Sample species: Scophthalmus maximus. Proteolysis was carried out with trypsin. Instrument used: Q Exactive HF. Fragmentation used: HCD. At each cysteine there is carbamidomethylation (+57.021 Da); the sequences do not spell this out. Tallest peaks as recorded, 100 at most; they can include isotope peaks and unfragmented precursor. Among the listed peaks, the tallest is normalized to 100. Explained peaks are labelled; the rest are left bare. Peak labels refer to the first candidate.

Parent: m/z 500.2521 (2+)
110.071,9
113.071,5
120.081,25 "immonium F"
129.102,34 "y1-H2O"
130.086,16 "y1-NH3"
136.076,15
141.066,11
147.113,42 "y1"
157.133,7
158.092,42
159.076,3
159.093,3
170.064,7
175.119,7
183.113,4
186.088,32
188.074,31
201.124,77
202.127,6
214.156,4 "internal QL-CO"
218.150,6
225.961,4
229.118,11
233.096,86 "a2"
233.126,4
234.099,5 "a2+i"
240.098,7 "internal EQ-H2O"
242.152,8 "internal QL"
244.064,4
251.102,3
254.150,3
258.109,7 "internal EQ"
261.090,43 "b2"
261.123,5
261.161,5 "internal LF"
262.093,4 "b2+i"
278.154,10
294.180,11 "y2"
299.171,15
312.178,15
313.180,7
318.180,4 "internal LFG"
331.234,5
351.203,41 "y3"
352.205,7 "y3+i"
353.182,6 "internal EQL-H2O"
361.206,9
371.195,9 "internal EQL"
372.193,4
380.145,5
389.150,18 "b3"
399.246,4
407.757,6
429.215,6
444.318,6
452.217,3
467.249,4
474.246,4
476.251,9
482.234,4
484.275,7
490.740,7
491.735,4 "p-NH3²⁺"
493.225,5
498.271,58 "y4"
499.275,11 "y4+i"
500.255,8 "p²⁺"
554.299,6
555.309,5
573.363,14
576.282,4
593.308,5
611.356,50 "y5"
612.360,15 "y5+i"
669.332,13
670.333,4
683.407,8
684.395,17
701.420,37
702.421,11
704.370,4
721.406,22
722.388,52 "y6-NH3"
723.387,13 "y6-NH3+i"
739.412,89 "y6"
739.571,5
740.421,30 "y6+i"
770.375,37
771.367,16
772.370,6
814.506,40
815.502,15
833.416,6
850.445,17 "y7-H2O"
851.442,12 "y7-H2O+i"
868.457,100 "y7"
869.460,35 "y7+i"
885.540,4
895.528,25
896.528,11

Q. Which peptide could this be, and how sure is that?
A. MEQLFGFK [99%]
Looks chimeric with: NALQELLAK (2+, m/z 500.29): 186.088 -> b2, 218.150 -> y2, 299.171 -> b3, 331.234 -> y3, 444.318 -> y4, 573.363 -> y5, 701.420 -> y6, 814.506 -> y7, 885.540 -> y8